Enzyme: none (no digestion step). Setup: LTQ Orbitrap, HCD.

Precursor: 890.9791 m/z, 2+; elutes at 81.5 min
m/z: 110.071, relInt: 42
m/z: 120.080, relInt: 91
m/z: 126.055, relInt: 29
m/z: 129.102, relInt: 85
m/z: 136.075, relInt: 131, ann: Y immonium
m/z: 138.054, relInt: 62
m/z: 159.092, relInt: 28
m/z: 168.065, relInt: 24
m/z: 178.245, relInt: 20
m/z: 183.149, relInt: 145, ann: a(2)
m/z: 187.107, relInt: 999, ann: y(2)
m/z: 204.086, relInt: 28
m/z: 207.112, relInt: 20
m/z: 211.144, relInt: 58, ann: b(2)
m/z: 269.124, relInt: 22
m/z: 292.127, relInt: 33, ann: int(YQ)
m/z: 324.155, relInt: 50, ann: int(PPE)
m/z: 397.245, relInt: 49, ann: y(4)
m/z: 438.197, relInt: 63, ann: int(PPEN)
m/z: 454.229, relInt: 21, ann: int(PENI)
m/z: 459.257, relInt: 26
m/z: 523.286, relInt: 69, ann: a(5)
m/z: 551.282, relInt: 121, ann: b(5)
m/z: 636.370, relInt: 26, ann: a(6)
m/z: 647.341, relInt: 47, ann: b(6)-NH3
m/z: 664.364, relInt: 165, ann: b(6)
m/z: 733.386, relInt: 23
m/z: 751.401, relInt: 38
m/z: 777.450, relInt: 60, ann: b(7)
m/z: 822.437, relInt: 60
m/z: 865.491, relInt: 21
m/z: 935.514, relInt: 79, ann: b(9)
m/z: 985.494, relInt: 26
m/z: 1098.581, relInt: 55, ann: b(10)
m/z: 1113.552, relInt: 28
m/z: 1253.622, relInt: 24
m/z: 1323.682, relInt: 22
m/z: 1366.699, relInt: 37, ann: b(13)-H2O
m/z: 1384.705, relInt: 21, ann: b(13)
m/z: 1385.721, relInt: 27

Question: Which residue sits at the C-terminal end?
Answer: Alanine [A].

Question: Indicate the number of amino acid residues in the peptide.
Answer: Peptide length = 17 residues.

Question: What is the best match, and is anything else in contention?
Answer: LPPENILSAYQGTPLPA, 0.99